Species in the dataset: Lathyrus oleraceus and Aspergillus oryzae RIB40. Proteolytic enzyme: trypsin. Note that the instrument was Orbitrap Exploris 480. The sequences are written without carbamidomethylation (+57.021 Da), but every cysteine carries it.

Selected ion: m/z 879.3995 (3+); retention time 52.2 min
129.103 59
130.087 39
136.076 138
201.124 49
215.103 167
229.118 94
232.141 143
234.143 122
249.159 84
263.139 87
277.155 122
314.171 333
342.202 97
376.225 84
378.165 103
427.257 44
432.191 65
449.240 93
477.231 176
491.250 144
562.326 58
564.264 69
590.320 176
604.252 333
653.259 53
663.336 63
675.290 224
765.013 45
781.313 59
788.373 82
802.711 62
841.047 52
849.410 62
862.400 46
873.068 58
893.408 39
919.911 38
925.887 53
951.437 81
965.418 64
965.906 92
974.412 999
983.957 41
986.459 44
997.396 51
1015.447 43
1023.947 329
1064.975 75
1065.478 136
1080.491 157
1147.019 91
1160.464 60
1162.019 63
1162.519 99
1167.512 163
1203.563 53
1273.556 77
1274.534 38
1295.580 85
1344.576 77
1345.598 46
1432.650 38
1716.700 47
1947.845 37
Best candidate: VDVYIVPSEDSHQSEYIAPCDGR
Confidence in the match: almost certain, 99%
Elemental formula: C113H170N30O41S; Mass error: -3.6 ppm; Intensity explained: 65%; Cleavages seen: 13 of 22; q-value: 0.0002; Stretches of unproven order: V1-D2, S8-H12, S14-E15, P19-D21, G22-R23
Peaks accounted for: 232.141 -> y2; 604.252 -> y5; 675.290 -> y6; 788.373 -> y7; 951.437 -> y8; 1167.512 -> y10; 1295.580 -> y11; 925.887 -> y16++; 974.412 -> y17++; 1023.947 -> y18++; 1162.019 -> y20++; 215.103 -> b2; 314.171 -> b3; 477.231 -> b4; 590.320 -> b5; 965.906 -> y17-NH3++; 449.240 -> a4; 562.326 -> a5; 249.159 -> int YI-CO; 263.139 -> int VY; 277.155 -> int YI; 376.225 -> int VYI; 378.165 -> int DVY; 491.250 -> int DVYI; 136.076 -> imm. Y; 1162.519 -> y20++ M+1